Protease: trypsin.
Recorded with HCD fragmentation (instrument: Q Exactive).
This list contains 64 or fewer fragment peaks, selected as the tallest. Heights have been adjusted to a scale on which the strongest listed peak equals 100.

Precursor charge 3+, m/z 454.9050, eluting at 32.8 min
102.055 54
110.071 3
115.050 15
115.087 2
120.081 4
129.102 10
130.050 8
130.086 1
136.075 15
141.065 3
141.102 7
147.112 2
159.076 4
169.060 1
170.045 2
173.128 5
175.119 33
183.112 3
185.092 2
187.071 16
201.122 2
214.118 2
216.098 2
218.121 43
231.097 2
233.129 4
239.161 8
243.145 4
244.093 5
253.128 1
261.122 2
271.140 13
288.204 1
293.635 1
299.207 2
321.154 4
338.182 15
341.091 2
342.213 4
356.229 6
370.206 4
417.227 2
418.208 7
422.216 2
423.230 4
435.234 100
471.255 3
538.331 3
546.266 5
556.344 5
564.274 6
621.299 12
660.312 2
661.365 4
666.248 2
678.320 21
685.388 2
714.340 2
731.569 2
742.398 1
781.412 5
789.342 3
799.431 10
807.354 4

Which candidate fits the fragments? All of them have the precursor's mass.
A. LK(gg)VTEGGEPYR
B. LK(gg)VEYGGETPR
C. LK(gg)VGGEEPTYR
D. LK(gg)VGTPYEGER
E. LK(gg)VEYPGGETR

Selected: A, LK(gg)VTEGGEPYR. Count the b and y ions that match: 11 for A, 3 for B, 3 for C, 2 for D and 2 for E.

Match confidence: 99%
Identified fragments: 175.119 is y1, 338.182 is y2, 435.234 is y3, 218.121 is y3++, 564.274 is y4, 621.299 is y5, 678.320 is y6, 356.229 is b2, 556.344 is b4, 685.388 is b5, 799.431 is b7, 321.154 is y2-NH3, 417.227 is y3-H2O, 418.208 is y3-NH3, 546.266 is y4-H2O, 660.312 is y6-H2O, 538.331 is b4-H2O, 781.412 is b7-H2O, 115.050 is GG internal, 159.076 is EG-CO internal, 169.060 is EG-H2O internal, 173.128 is VT-CO internal, 183.112 is VT-H2O internal, 187.071 is EG internal, 201.122 is VT internal, 231.097 is TE internal, 233.129 is PY-CO internal, 244.093 is EGG internal, 261.122 is PY internal, 342.213 is K(gg)V internal, 102.055 is immonium E, 136.075 is immonium Y